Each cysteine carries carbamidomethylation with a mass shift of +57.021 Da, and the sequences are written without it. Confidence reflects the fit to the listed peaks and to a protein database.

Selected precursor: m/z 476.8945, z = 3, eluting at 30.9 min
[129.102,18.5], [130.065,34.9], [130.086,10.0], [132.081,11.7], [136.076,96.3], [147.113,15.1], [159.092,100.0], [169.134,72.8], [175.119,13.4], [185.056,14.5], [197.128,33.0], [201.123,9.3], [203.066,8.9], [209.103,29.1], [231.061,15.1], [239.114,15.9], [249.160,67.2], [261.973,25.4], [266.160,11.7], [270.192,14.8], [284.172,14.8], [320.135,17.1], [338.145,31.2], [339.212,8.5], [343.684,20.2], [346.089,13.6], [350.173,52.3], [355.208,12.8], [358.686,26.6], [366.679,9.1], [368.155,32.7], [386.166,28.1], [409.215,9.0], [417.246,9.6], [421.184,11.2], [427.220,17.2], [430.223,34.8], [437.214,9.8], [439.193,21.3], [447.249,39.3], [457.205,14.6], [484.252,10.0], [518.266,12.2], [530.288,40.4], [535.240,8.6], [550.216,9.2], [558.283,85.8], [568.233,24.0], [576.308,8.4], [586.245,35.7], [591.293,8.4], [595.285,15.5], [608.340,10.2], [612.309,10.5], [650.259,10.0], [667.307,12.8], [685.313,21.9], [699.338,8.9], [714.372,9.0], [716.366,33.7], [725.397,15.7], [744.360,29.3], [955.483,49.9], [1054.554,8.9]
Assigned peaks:
159.092  imm(W)
558.283  b4
530.288  a4
586.245  y5
430.223  b3
716.366  a5
368.155  y3-H2O
338.145  internal-EAH
744.360  b5
386.166  y3
568.233  y5-H2O
685.313  y6
439.193  y4-H2O
320.135  internal-EAH-H2O
270.192  b2
457.205  y4
667.307  y6-H2O
437.214  internal-VEAH
Candidate sequences:
1) RLCQWVEAHTE | 99%
PTMs: only the fixed ones | Monoisotopic mass: 1427.6616 Da | Backbone bonds with an ion: 7 of 10 | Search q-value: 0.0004 | Protein: Phosphatidylinositol 4-phosphate 5-kinase-like protein 1 (PIP5KL1, Q5T9C9) | Position in protein: 384-394 | Measured neutral mass: 1427.662 Da | Residues the ladder does not order: R1-L2, H9-E11

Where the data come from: organism=Homo sapiens. The protein sample was treated with trypsin for digestion. MS2 spectra: HCD, acquired on Q Exactive.